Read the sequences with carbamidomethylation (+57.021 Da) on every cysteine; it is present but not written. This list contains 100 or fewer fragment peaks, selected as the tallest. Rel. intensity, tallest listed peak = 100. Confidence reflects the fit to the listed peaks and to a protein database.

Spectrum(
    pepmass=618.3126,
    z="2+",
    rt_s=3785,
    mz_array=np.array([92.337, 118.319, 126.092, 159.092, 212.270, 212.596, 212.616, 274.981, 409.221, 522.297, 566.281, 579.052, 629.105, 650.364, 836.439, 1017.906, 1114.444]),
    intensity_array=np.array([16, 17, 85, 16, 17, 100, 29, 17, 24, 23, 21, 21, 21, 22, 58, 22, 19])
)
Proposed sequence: GDGK[Acetyl]WQLAYR [90%]
Molecular formula: C56H82N16O16 | Error: +1.0 ppm | Cleavages seen: 4 of 9 | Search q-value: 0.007 | Neutral mass: 1234.611 Da | Peptide ends: one end was not made by the enzyme
Assigned peaks:
126.092,imm. K(ac)-17
836.439,y6
409.221,y3
522.297,y4
650.364,y5
159.092,imm. W

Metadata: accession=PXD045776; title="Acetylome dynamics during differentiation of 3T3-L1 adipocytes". This one is from Mus musculus. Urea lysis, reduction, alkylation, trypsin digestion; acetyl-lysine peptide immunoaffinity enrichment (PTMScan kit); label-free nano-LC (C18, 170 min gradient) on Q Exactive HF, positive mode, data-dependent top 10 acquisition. Sample details: strain: 3T3-L1; material: differentiating adipocyte cells; extract: acetyl-lysine peptide immunoaffinity enrichment. The enzyme used for digestion was trypsin. Measured on Q Exactive HF.